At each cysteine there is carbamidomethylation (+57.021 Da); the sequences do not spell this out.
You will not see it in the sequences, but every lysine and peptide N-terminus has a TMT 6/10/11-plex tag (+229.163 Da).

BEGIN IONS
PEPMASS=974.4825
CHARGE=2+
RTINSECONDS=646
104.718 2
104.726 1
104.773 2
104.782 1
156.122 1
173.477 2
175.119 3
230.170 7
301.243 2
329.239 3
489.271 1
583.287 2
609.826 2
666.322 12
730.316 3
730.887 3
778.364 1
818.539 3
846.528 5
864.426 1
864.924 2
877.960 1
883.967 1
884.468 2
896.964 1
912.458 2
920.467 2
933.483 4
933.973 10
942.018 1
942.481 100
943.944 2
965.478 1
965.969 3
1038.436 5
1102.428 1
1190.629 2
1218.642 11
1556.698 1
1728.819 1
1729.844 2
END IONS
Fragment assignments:
ion	m/z
y(1) +R	175.119
y(5)	583.287
y(6) +M(+15.99)	730.316
y(9) +PCD	1102.428
b(1) +V	329.239
b(2) +C	489.271
b(3) +K	846.528
b(6) +PCD	1218.642
b(6)^2	609.826
y(6)-CH4SO	666.322
y(9)-CH4SO	1038.436
a(1)	301.243
a(3)	818.539
precursor-CH4SO^2	942.481
precursor-H2O^2	965.478
precursor-NH3^2	965.969
whole tag	230.170
Best hit: VCKPCDM(+15.99)GTYSR
Certainty: secure, 99%
Next best: -
Molecular formula: C75[13C]8H136N20[15N]2O25S3; Explained intensity: 76%; Cleavages seen: 6 of 11; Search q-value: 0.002; Order not fixed by the main ion series: P4-D6, G8-S11

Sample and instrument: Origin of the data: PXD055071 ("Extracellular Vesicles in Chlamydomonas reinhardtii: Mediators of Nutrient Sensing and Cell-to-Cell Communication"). Taxonomy: Chlamydomonas reinhardtii. The sample was digested using trypsin. The instrument in this experiment was Orbitrap Fusion; ions were fragmented by HCD.